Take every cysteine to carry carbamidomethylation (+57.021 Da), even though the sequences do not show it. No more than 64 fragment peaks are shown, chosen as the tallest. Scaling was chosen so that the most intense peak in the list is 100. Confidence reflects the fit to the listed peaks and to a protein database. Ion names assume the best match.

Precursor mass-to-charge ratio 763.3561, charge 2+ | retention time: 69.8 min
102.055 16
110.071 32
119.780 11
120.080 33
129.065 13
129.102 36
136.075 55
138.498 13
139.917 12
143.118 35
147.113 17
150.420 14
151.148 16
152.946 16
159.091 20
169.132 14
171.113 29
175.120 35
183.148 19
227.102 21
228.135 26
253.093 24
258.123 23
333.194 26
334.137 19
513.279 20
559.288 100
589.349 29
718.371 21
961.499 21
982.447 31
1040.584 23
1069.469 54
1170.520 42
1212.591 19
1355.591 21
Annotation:
mz,ion
102.06,imm E
129.10,y1-H2O
136.08,imm Y
143.12,a2
147.11,y1
159.09,imm W
171.11,b2
227.10,int PE
228.14,b3
333.19,y2
559.29,y4
982.45,y7
1069.47,y8
1170.52,y9
1355.59,y11
Top hit: GLGQTSYEMPEWK
Confidence: near certain
Next best: none found
Mods: none
Molecular formula: C68H100N16O22S
Precursor error: +3.8 ppm
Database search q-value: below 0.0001
Residues the ladder does not order: G1-L2, Y7-M9, P10-E11

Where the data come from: Derived from Toxoplasma gondii ME49. Protein cleavage by trypsin. The data come from Orbitrap Eclipse.